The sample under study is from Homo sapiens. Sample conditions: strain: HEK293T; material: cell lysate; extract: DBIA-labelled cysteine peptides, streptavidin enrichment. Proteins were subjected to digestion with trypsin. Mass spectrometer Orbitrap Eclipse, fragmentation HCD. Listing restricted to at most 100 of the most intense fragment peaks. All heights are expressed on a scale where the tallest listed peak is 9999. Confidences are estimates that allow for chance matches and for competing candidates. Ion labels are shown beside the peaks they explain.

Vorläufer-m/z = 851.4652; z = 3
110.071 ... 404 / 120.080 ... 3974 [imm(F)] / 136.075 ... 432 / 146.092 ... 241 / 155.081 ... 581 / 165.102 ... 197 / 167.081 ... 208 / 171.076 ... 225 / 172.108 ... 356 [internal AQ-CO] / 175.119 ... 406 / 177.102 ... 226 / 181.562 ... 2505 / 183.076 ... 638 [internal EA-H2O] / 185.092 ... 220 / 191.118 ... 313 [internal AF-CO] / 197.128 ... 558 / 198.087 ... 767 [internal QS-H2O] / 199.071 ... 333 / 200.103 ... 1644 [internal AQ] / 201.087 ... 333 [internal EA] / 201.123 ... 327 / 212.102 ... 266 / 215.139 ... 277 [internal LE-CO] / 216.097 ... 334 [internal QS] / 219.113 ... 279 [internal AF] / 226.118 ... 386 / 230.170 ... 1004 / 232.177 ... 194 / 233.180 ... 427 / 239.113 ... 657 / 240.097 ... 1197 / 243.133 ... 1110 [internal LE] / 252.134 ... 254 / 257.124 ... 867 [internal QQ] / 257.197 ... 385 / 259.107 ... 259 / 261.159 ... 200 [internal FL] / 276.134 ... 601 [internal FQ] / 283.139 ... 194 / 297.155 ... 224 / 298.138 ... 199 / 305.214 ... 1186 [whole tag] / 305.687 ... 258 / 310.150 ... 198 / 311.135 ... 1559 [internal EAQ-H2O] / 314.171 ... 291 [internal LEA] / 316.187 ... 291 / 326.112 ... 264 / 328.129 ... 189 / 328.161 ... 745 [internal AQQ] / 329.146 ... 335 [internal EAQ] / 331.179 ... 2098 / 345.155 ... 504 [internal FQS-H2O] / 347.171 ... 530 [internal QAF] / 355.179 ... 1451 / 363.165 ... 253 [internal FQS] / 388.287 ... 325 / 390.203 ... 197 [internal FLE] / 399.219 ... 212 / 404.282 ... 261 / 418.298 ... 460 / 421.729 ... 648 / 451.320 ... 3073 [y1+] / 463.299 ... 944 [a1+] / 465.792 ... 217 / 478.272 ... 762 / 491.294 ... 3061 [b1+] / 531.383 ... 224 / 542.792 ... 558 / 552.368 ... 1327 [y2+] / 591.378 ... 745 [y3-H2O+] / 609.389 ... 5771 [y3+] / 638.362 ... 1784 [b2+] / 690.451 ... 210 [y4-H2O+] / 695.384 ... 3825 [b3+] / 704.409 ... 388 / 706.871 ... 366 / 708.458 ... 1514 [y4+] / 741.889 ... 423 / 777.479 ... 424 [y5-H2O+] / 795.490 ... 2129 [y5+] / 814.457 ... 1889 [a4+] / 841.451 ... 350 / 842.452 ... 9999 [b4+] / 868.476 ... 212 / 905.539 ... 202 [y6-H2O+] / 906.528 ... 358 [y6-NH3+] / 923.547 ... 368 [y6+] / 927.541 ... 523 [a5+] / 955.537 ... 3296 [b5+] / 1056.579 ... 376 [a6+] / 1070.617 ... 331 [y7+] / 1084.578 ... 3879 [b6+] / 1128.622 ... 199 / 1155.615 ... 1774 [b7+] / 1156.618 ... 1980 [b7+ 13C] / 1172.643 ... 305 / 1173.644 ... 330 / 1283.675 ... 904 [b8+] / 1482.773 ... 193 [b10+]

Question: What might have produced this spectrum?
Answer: [TMTpro]-WFGFLEAQQAFQSVGTK[TMTpro] 99%

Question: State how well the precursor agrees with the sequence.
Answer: +0.7 ppm, based on a calculated m/z of 851.4646.

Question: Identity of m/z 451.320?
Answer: The m/z 451.320 peak is y1+, meaning the last residue (K), charge 1+.

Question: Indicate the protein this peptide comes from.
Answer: Bifunctional glutamate/proline--tRNA ligase (EPRS1, P07814), residues 150 to 166.

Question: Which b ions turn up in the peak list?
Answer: b1, b2, b3, b4, b5, b6, b7, b8 and b10.